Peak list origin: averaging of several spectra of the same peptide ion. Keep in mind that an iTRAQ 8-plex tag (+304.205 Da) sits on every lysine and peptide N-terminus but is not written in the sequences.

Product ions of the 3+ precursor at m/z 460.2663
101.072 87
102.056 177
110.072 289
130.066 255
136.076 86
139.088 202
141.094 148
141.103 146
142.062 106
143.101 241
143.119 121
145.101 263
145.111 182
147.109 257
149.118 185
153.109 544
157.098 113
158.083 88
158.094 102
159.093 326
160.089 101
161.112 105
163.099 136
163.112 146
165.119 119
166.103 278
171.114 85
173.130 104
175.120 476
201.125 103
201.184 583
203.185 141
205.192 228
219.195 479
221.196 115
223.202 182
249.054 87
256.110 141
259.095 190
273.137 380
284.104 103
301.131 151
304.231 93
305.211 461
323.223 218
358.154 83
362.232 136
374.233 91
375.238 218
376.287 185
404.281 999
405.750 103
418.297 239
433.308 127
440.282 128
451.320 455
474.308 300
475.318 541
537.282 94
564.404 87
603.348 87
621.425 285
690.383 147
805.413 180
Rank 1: VAVDSEVTVR
Confidence: 99%
Mods: only the fixed ones; Calculated monoisotopic mass: 1377.7770 Da; Source protein: Asparagine--tRNA ligase (asnS, P0A8M0); Organism: Escherichia coli; Order taken from the database: T8-V9
What each peak is: imm. E 102.06; y_1-NH3 158.09; y_1 175.12; cleaved tag 305.21; y_3 375.24; a_1 376.29; b_1 404.28; y_4 474.31; b_2 475.32; y_5 603.35; y_6 690.38; y_7 805.41

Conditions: The sample under study is from Escherichia coli. Fragmentation by HCD.